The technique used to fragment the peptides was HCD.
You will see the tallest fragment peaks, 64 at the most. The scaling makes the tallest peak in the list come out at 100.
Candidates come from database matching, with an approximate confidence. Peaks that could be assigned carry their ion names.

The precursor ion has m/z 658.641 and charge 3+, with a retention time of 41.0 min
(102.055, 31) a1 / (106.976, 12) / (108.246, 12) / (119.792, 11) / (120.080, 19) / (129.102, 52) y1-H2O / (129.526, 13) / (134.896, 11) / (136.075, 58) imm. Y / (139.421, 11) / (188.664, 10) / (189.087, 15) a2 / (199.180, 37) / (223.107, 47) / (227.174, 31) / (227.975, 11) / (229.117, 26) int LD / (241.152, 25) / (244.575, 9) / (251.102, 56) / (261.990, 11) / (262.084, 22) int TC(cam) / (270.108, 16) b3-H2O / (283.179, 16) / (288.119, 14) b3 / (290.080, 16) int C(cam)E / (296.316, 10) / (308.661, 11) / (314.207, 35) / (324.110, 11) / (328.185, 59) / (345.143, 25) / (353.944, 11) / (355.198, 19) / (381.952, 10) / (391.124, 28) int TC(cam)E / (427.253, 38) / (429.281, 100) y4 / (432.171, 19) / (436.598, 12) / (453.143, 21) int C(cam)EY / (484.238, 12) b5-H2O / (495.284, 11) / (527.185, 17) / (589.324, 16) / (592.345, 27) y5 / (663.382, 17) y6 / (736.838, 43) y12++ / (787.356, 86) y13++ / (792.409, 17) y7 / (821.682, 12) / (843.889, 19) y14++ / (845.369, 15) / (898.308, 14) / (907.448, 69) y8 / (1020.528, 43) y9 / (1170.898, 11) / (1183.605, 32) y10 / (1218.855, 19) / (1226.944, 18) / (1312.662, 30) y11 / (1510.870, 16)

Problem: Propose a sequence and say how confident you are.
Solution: ESAITC(cam)EYLDEAYPGKK, probability 99%

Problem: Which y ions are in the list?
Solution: y4, y5, y6, y7, y8, y9, y10, y11, y12, y13 and y14.

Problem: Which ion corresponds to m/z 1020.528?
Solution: The peak at m/z 1020.528 is assigned to y9, which represents the last 9 residues (LDEAYPGKK), charge 1+.